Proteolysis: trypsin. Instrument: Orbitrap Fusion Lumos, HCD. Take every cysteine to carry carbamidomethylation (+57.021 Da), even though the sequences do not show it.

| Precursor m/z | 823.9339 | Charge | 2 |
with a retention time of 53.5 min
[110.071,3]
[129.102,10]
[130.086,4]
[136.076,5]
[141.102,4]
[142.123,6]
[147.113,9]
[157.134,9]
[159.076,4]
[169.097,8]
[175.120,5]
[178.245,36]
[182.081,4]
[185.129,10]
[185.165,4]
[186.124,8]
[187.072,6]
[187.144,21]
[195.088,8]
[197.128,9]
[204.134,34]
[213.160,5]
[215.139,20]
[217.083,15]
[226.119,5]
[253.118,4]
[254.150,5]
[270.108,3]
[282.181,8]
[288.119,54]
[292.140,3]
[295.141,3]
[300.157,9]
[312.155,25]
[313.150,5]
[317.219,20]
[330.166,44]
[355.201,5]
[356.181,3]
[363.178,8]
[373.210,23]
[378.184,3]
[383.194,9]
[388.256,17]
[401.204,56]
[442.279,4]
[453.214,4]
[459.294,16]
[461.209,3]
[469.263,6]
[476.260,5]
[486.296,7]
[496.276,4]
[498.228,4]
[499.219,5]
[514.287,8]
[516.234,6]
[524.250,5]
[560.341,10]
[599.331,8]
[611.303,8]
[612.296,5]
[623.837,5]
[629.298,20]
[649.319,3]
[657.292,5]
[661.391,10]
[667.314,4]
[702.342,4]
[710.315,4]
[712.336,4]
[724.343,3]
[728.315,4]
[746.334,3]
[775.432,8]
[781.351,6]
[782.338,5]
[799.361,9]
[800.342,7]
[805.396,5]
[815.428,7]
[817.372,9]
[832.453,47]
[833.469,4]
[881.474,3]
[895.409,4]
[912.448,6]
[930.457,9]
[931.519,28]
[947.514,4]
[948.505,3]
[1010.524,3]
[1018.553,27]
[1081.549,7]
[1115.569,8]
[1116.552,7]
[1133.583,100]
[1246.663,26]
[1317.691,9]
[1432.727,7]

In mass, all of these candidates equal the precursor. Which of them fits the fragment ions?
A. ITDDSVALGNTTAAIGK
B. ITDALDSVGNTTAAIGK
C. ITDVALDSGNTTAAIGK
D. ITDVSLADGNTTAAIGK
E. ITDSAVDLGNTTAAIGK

Answer: B
Count the b and y ions that match: 15 for A, 20 for B, 14 for C, 14 for D and 15 for E.

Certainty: confident
Annotated peaks:
mz,ion
129.102,y1-H2O
130.086,y1-NH3
147.113,y1
157.134,int(AL-CO)
159.076,int(DA-CO)
185.129,int(AL)
186.124,y2-H2O
187.072,int(DA)
187.144,a2
197.128,b2-H2O
204.134,y2
215.139,b2
217.083,int(TD)
270.108,int(TDA-H2O)
288.119,int(TDA)
300.157,int(DAL)
312.155,b3-H2O
317.219,y3
330.166,b3
373.210,a4
383.194,b4-H2O
388.256,y4
401.204,b4
459.294,y5
486.296,a5
496.276,b5-H2O
514.287,b5
560.341,y6
611.303,b6-H2O
623.837,y13++
661.391,y7
775.432,y8
832.453,y9
931.519,y10
1018.553,y11
1115.569,y12-H2O
1116.552,y12-NH3
1133.583,y12
1246.663,y13
1317.691,y14
1432.727,y15